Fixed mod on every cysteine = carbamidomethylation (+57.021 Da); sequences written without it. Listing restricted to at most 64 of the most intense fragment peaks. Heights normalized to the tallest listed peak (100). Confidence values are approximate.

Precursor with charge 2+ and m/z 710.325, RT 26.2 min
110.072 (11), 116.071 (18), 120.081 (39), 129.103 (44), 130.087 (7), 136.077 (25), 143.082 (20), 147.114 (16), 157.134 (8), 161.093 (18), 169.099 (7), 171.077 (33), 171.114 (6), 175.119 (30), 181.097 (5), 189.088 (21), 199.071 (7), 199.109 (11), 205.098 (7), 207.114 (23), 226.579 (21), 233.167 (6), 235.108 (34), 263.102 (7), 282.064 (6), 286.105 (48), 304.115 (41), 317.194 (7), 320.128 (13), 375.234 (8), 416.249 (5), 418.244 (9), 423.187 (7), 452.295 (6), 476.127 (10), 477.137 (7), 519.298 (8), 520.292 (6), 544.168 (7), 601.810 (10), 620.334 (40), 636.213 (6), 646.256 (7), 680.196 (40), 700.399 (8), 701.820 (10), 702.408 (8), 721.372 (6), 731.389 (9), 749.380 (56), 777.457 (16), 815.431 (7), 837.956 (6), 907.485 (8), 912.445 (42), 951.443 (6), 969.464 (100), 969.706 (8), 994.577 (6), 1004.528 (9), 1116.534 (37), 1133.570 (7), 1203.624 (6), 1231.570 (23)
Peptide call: STDFGYETTTAAR - very strong, 99%
Chemical formula: C60H90N16O24
Calculated monoisotopic mass: 1418.6314 Da
Explained intensity: 62%
Backbone bonds with an ion: 10 of 12
Measured neutral mass: 1418.635 Da
Peak annotations:
110.072 11 unknown
116.071 18 unknown
120.081 39 immonium F
129.103 44 unknown
130.087 7 unknown
136.077 25 immonium Y
143.082 20 internal AA
147.114 16 unknown
157.134 8 unknown
161.093 18 a2
169.099 7 unknown
171.077 33 b2-H2O
171.114 6 unknown
175.119 30 y1
181.097 5 unknown
189.088 21 b2
199.071 7 unknown
199.109 11 unknown
205.098 7 internal FG
207.114 23 unknown
226.579 21 unknown
233.167 6 unknown
235.108 34 internal DF-CO
263.102 7 internal DF
282.064 6 unknown
286.105 48 b3-H2O
304.115 41 b3
317.194 7 y3
320.128 13 internal DFG
375.234 8 unknown
416.249 5 unknown
418.244 9 y4
423.187 7 unknown
452.295 6 unknown
476.127 10 unknown
477.137 7 unknown
519.298 8 y5
520.292 6 unknown
544.168 7 unknown
601.810 10 unknown
620.334 40 y6
636.213 6 unknown
646.256 7 unknown
680.196 40 unknown
700.399 8 unknown
701.820 10 precursor-NH3^2+
702.408 8 unknown
721.372 6 unknown
731.389 9 unknown
749.380 56 y7
777.457 16 unknown
815.431 7 unknown
837.956 6 unknown
907.485 8 unknown
912.445 42 y8
951.443 6 y9-H2O
969.464 100 y9
969.706 8 unknown
994.577 6 unknown
1004.528 9 unknown
1116.534 37 y10
1133.570 7 unknown
1203.624 6 unknown
1231.570 23 y11

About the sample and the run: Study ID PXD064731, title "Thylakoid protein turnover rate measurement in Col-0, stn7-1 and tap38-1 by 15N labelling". The sample material stems from Arabidopsis thaliana. The study asks how state transitions affect thylakoid protein turnover in Arabidopsis. In vivo 15N labelling was used to measure turnover rates in wild type Col-0 and in stn7-1 and tap38-1 knockout mutants, which are locked in State I and State II respectively. Only two wild-type runs, at labelling time points T0 and T1, are present here. Sample details: strain: Col-0; genotype: wild type; treatment: 15N metabolic labelling. Cleaved with trypsin. Fragment spectra were generated by HCD and measured on Orbitrap Exploris 240.